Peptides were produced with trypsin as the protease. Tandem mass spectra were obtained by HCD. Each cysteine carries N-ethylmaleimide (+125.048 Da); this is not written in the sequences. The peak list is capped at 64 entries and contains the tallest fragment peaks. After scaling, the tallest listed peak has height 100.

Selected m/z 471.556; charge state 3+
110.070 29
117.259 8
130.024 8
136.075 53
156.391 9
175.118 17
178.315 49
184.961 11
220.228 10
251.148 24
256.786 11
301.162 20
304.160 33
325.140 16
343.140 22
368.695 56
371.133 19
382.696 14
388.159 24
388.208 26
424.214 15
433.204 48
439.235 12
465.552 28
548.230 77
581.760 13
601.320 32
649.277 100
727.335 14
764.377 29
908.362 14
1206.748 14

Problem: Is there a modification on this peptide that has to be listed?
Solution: No reportable modification.

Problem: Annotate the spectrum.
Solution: 175.118: y_1; 304.160: y_2; 433.204: y_3; 548.230: y_4; 649.277: y_5; 325.140: y_5++; 581.760: y_10++; 251.148: b_2; 388.208: b_3; 601.320: b_6; 301.162: b_6++; 764.377: b_7; 382.696: b_7++; 908.362: y_8-H2O; 424.214: b_8-H2O++; 465.552: prec-H2O+++; 110.070: Imm-H; 136.075: Imm-Y

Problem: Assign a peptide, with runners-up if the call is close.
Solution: LHHVGGYTDEER
Confidence: 99%

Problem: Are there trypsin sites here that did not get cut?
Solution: Zero.

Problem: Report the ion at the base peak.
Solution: Peak m/z 649.277 -> y_5: the last 5 residues (TDEER), charge 1+.